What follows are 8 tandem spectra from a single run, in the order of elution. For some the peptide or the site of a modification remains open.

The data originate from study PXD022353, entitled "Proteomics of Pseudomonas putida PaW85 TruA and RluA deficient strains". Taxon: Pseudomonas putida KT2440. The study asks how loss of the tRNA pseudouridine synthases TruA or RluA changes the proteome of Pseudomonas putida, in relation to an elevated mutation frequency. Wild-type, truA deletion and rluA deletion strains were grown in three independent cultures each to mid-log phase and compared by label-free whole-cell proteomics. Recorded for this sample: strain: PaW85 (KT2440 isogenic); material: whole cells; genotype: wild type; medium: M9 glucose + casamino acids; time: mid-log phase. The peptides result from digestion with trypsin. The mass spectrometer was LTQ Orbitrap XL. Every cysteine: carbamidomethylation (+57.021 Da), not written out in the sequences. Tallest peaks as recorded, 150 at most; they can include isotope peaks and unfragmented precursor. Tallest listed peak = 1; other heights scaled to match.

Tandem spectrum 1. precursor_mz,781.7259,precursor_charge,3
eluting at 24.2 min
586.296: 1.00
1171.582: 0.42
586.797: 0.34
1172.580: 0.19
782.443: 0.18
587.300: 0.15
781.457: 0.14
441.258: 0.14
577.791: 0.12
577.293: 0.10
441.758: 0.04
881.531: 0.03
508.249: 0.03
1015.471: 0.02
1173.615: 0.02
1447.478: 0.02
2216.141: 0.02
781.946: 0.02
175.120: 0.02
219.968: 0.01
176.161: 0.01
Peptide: LHFHDFFARLHQGMHRHR picked at isotope +1, probability 40%; alternatively LHFHDFFARLHQ[+0.9840]GMHRHR, probability 15%
Peak annotations for the leading candidate: 175.120: y1, 508.249: b8²⁺, 577.293: b9-H2O²⁺, 577.791: b9-H2O²⁺ isotope, 586.296: b9²⁺, 586.797: b9²⁺ isotope, 587.300: b9²⁺ 2nd isotope, 1171.582: b9, 1172.580: b9 isotope

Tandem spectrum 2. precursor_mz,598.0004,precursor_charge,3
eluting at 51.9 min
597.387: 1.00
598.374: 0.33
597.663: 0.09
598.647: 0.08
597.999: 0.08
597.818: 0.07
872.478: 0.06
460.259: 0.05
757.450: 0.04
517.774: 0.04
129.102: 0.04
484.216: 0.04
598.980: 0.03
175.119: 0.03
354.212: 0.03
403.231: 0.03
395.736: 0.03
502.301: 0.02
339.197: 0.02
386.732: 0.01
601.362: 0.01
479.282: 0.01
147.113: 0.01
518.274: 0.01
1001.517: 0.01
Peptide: GKRHPTLEDGVVVGAGAK picked at isotope +1, probability 99%
Peak annotations: 129.102: y1-H2O, 147.113: y1, 339.197: b6²⁺, 386.732: b7-H2O²⁺, 395.736: b7²⁺, 403.231: y5, 460.259: b8²⁺, 479.282: b4, 502.301: y6, 517.774: b9²⁺, 518.274: b9²⁺ isotope, 597.663: precursor³⁺, 597.999: precursor³⁺ isotope, 601.362: y7, 757.450: y9, 872.478: y10, 1001.517: y11

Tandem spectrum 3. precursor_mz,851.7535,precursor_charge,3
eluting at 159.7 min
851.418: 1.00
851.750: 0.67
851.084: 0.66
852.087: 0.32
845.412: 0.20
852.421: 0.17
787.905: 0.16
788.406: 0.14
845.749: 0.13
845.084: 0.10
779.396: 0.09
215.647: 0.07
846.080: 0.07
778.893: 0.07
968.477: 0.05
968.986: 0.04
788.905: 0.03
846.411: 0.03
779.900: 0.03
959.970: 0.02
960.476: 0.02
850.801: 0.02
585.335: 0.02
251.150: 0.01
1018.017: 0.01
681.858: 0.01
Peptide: EGMAQVVFDPDRAETFAAADRVR picked at isotope +2, probability 90%
Peak annotations: 215.647: y3²⁺, 681.858: y12²⁺, 778.893: y14-H2O²⁺, 779.396: y14-NH3²⁺, 779.900: y14-NH3²⁺ isotope, 787.905: y14²⁺, 788.406: y14²⁺ isotope, 788.905: y14²⁺ 2nd isotope, 845.084: precursor-H2O³⁺, 845.412: y15²⁺, 959.970: y17-NH3²⁺, 960.476: y17-NH3²⁺ isotope, 968.477: y17²⁺, 968.986: y17²⁺ isotope, 1018.017: y18²⁺

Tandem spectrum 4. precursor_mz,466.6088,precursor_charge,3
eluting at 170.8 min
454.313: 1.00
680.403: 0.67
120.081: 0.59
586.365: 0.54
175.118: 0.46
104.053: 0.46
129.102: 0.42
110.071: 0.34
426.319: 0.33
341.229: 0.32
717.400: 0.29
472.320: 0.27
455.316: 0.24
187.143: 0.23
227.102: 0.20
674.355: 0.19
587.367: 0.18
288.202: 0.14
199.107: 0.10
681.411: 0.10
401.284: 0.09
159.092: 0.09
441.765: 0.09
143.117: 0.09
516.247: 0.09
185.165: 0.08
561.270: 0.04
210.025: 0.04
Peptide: RLAIPEMNALLR picked at isotope +1, probability 99%
Peak annotations: 104.053: immonium M, 175.118: y1, 199.107: int. PE-CO, 227.102: int. PE, 288.202: y2, 341.229: b3, 401.284: y3, 426.319: a4, 454.313: b4, 455.316: b4 isotope, 472.320: y4, 586.365: y5, 587.367: y5 isotope, 680.403: b6, 681.411: b6 isotope, 717.400: y6

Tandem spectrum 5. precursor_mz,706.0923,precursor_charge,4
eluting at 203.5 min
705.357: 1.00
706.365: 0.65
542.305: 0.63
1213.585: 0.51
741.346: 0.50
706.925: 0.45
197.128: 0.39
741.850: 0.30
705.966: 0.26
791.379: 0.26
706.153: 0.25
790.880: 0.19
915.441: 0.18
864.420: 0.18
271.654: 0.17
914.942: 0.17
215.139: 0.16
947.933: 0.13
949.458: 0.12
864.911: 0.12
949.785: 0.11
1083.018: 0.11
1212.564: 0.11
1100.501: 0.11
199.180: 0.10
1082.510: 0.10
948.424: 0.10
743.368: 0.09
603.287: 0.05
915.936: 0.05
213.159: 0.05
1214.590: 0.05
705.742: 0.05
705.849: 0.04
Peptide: LTEAELSTFTFVFEADDKEAESGRK picked at isotope +1, probability 90%
Peak annotations: 197.128: b2-H2O, 215.139: b2, 603.287: y11²⁺, 741.346: y13²⁺, 741.850: y13²⁺ isotope, 790.880: y14²⁺, 791.379: y14²⁺ isotope, 864.420: y15²⁺, 914.942: y16²⁺, 915.441: y16²⁺ isotope, 915.936: y16²⁺ 2nd isotope, 1082.510: y19²⁺, 1083.018: y19²⁺ isotope

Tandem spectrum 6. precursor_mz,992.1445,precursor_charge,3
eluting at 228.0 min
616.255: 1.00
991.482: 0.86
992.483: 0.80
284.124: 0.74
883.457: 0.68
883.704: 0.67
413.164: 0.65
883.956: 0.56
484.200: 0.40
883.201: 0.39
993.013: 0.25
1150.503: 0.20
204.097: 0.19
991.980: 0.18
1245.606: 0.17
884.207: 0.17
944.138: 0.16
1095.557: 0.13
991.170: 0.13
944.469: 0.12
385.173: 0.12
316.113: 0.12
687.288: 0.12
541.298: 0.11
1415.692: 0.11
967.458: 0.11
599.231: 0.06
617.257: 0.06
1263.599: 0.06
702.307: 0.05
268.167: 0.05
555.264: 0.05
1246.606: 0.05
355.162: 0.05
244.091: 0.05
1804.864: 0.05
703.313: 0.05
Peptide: YDIGIDTWWIKPDVTPAVSEAPADEAN picked at isotope +1, probability 45%; alternatively YDIGIDTWWIKPEVTPAVSDAPADEAN picked at isotope +1, probability 15%
Peak annotations for the leading candidate: 204.097: y2, 268.167: int. PAV, 284.124: int. PAD, 316.113: y3-NH3, 355.162: int. APAD, 385.173: int. SEAP, 413.164: int. PADE, 484.200: int. PADEA, 599.231: y6-NH3, 616.255: y6, 617.257: y6 isotope, 687.288: y7, 1263.599: b10

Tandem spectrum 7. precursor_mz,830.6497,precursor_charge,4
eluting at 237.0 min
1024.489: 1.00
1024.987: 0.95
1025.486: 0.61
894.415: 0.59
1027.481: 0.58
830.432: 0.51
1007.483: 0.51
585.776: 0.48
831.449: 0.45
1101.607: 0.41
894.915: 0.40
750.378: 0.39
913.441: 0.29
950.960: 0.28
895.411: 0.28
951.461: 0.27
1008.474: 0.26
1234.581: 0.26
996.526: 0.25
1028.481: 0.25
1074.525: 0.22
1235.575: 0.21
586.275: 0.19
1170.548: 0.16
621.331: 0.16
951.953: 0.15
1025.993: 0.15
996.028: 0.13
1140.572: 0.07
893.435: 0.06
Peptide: VPEEVGGPGANYVFLSSMIHAHADDLFQGMK picked at isotope +3, probability 60%
Peak annotations: 893.435: b10, 894.415: y16²⁺, 894.915: y16²⁺ isotope, 895.411: y16²⁺ 2nd isotope, 950.960: y17²⁺, 951.461: y17²⁺ isotope, 1007.483: b11, 1024.489: y9, 1025.486: y9 isotope, 1170.548: b12

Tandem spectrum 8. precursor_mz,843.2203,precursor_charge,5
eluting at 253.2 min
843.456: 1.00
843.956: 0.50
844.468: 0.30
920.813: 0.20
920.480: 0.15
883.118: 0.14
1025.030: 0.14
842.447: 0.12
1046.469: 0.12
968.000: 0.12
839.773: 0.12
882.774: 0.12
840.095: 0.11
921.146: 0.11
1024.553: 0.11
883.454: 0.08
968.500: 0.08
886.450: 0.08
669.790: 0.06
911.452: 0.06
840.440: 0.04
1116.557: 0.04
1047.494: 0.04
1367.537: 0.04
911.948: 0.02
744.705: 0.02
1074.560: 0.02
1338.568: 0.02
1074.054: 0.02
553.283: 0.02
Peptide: SQEEFFHTFNALLEGGQQVILTSDRYPKEIEGLEER picked at isotope +2, probability 55%
Peak annotations: 669.790: b11²⁺, 839.773: y22³⁺, 882.774: y23³⁺, 911.452: y15²⁺, 911.948: y15²⁺ isotope, 920.480: y24³⁺, 920.813: y24³⁺ isotope, 921.146: y24³⁺ 2nd isotope, 968.000: y16²⁺, 968.500: y16²⁺ isotope, 1024.553: y17²⁺, 1074.054: y18²⁺, 1074.560: y18²⁺ isotope, 1338.568: b11